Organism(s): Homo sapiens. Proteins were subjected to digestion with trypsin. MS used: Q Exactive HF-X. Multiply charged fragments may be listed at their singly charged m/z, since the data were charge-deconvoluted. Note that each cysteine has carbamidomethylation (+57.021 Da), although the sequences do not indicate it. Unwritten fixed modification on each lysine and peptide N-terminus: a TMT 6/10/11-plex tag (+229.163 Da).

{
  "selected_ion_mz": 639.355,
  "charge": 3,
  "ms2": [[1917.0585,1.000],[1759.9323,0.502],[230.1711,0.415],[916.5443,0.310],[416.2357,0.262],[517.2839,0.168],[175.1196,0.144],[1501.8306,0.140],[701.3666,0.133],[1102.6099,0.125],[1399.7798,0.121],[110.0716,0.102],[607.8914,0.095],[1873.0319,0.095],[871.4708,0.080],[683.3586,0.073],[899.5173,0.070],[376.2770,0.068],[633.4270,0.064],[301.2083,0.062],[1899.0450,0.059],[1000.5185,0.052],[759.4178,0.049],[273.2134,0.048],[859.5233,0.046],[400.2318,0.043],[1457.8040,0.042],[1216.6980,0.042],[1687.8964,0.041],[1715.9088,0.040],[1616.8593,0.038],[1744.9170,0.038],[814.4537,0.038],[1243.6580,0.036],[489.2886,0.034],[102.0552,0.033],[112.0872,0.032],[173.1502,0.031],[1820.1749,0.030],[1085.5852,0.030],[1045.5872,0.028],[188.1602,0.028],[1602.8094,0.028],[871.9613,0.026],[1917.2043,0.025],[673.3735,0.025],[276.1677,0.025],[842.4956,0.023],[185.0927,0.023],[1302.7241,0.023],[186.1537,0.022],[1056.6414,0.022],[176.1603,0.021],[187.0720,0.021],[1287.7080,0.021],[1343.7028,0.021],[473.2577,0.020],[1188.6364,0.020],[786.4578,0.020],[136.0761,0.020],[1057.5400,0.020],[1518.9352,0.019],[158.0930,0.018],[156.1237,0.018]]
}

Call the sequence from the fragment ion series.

The precursor has m/z 639.355 and charge 3+, which gives a neutral mass of 1915.043 Da.

y ions, from the C-terminus, starting at water plus a proton (19.018):
y1 175.1196: +156.1018 = R
y2 276.1677: +101.0481 = T
y3 633.4270: +357.2593 = K(+229.16)
y5 859.5233: +226.0963 = tentatively E + P, order unknown
y6 916.5443: +57.0210 = G
y7 1045.5872: +129.0429 = E
y8 1102.6099: +57.0227 = G
y10 1302.7241: +200.1142 = tentatively L/I + S, or T + V, order unknown
y11 1399.7798: +97.0557 = P
The whole peptide (MH+) lies 516.27 above the last y ion, matching tentatively T + W, after taking off the terminal +229.16, order unknown

With a proton (1.007) as the starting point, the b ladder from the N-terminus reads:
b1 301.2083: +300.2010 = A with the terminal +229.16
b2 416.2357: +115.0274 = D
b3 517.2839: +101.0482 = T
b5 701.3666: +184.0827 = tentatively P + S, order unknown
b6 814.4537: +113.0871 = L/I
b7 871.4708: +57.0171 = G
b8 1000.5185: +129.0477 = E
b9 1057.5400: +57.0215 = G

Given the precursor mass, the b ion at 701.3666 and the y ion at 1302.7241 break bonds that are 87.03 apart: S

Result: ADTPSLGEG<gap 226.0963>KTR, incomplete where a mass is shown. Any L could be I.

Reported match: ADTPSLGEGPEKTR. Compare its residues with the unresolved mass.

226.0963: PE, 226.095 by calculation
The peptide's calculated mass is 1915.042 Da.

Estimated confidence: almost certain
Fragment annotation: 175.1196: y1 | 276.1677: y2 | 633.4270: y3 | 859.5233: y5 | 916.5443: y6 | 1045.5872: y7 | 1102.6099: y8 | 1302.7241: y10 | 1399.7798: y11 | 301.2083: b1 | 416.2357: b2 | 517.2839: b3 | 701.3666: b5 | 814.4537: b6 | 871.4708: b7 | 1000.5185: b8 | 1057.5400: b9 | 158.0930: y1-NH3 | 842.4956: y5-NH3 | 899.5173: y6-NH3 | 1085.5852: y8-NH3 | 683.3586: b5-H2O | 273.2134: a1 | 489.2886: a3 | 673.3735: a5 | 786.4578: a6 | 102.0552: immonium E | 112.0872: immonium R-NH3 | 230.1711: cleaved tag